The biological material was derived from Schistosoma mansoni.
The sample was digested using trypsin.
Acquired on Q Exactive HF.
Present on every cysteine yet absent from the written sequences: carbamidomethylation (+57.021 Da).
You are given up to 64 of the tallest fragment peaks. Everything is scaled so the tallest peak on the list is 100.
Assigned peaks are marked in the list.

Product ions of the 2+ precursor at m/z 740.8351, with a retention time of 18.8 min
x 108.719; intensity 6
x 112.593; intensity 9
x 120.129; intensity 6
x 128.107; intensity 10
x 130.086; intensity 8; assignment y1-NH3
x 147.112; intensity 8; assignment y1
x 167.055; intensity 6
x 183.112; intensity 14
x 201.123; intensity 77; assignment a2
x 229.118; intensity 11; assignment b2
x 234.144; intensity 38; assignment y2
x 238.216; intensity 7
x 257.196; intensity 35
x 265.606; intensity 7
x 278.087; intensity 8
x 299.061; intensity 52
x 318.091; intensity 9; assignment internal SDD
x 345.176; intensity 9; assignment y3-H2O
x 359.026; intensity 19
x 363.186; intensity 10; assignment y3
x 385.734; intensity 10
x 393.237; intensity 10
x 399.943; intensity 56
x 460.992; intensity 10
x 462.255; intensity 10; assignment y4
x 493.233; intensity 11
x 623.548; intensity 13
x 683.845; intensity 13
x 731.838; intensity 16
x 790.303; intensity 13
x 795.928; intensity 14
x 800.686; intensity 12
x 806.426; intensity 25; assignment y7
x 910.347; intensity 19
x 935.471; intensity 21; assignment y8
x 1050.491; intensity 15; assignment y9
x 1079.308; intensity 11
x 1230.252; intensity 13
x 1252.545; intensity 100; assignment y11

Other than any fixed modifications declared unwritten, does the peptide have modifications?
No, none to report.

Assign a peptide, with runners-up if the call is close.
EVSDDESEKVESK, 0.99